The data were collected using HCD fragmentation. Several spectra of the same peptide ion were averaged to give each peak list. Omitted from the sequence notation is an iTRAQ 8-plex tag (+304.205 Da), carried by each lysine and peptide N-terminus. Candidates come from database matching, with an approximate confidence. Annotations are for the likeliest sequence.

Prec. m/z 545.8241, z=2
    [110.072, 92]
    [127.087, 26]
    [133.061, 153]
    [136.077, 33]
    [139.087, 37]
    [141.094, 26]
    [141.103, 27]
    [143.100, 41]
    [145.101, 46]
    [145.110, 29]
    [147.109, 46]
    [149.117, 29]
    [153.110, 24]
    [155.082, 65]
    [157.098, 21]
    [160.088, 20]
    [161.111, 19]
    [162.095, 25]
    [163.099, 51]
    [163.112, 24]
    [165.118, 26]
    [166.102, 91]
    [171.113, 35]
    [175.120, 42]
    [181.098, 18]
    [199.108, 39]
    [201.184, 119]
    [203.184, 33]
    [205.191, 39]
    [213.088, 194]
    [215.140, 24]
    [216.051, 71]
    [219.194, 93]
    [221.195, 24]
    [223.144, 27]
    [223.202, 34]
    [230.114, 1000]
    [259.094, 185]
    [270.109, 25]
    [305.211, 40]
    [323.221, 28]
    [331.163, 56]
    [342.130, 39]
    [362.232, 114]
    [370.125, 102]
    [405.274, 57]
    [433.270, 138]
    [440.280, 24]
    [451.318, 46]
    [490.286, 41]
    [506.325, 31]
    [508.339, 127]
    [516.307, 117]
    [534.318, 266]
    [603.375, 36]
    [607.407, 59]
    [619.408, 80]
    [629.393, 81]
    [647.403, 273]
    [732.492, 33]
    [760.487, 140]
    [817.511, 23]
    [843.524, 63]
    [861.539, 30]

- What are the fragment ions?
  y1 133.061, TP-CO internal 171.113, TP-H2O internal 181.098, TP internal 199.108, y2-NH3 213.088, TL internal 215.140, y2 230.114, cleaved tag 305.211, y3 331.163, b1 362.232, a2 405.274, b2 433.270, a3 506.325, b3-H2O 516.307, b3 534.318, a4 619.408, b4-H2O 629.393, b4 647.403, a5 732.492, b5 760.487, b6-H2O 843.524, b6 861.539

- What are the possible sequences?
  1) GATLLTPN	firm

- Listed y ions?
  y1, y2 and y3.

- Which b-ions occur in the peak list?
  b1, b2, b3, b4, b5 and b6.